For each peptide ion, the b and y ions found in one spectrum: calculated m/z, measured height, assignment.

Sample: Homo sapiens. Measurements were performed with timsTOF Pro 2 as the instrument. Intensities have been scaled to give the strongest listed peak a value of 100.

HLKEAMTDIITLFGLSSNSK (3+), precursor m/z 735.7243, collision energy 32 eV
406.210	75	b7++
420.217	78	y8++
435.220	27	y4
463.724	88	b8++
508.288	14	b4
520.266	59	b9++
522.252	34	y5
576.808	86	b10++
579.325	44	b5
627.332	64	b11++
635.336	15	y6
683.874	26	b12++
692.357	100	y7
710.365	12	b6
811.413	14	b7
839.426	69	y8
926.440	23	b8
952.510	40	y9
1030.030	36	b19++
1039.524	42	b9
1053.557	51	y10
1152.608	12	b10
1166.642	36	y11
1253.656	32	b11
1394.753	42	y13

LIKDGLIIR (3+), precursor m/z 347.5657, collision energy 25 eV
227.175	62	b2
288.203	24	y2
401.287	42	y3
514.371	20	y4
527.319	24	b5
571.393	100	y5
686.420	58	y6
814.515	20	y7

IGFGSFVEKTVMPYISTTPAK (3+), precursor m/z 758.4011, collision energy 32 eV
318.181	74	b3
416.250	16	y4
489.269	70	y9++
533.782	82	b10++
554.789	96	y10++
604.323	100	y11++
604.330	35	y6
708.372	14	b7
717.414	69	y7
783.416	75	y14++
837.414	38	b8
880.477	14	y8
965.509	77	b9
977.530	58	y9
978.511	100	y18++
1066.557	32	b10
1080.556	73	y20++
1108.571	68	y10
1296.666	13	b12

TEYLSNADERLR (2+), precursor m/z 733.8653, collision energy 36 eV
231.098	40	b2
394.161	59	b3
444.304	36	y3
507.245	44	b4
573.347	19	y4
759.411	100	y6

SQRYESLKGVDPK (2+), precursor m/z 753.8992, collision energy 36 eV
244.166	100	y2
372.199	90	b3
458.261	55	y4
515.282	31	y5
643.377	27	y6
664.305	41	b5
751.337	26	b6
756.461	52	y7
864.421	64	b7
992.516	11	b8
1049.537	76	b9
1148.606	11	b10
1263.633	84	b11

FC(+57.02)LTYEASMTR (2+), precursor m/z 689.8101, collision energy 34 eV
308.106	100	b2
407.207	36	y3
421.190	25	b3
494.239	34	y4
522.238	7	b4
565.276	71	y5
694.319	61	y6
857.382	29	y7
958.430	54	y8
1071.514	40	y9
1231.545	15	y10

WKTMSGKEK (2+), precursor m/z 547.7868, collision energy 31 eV
276.155	54	y2
416.229	25	b3
548.304	67	y5
634.302	25	b5
679.344	56	y6
780.392	100	y7
819.418	26	b7
908.487	29	y8
948.461	69	b8